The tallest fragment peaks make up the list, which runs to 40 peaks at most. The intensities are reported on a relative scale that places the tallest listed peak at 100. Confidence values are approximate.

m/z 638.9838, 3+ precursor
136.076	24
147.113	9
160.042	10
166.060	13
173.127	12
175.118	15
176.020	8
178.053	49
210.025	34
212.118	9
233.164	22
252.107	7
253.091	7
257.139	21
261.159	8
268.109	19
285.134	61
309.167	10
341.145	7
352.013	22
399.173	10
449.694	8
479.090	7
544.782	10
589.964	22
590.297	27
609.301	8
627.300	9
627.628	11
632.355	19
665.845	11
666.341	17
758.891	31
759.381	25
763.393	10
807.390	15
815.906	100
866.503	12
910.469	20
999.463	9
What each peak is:
175.118  y1 +R
632.355  y5
544.782  y9++
609.301  y10++ +E
665.845  y11++ +L
758.891  y12++ +W
815.906  y13++ +N
285.134  b2 +FH
399.173  b3 +N
807.390  y13-NH3++
257.139  a2
252.107  int(HN)
666.341  y11++ iso1
Top hit: FHNWLENARDWAISR
Reliability: 99%
Alternatives: n/a
Modified residues: none; Monoisotopic mass: 1913.9285 Da; Error: +0.6 ppm; Intensity explained: 43%; Bonds covered: 7 of 14; Precursor neutral mass: 1913.930 Da; Residues the ladder does not order: F1-H2, N7-D10, W11-S14

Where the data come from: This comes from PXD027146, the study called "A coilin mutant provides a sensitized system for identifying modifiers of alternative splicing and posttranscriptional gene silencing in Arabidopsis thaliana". The sample is from Arabidopsis thaliana. Experimental condition: strain: Col-0; material: seedlings; time: 2 weeks old. Cleavage enzyme: trypsin. Measured on Q Exactive (HCD).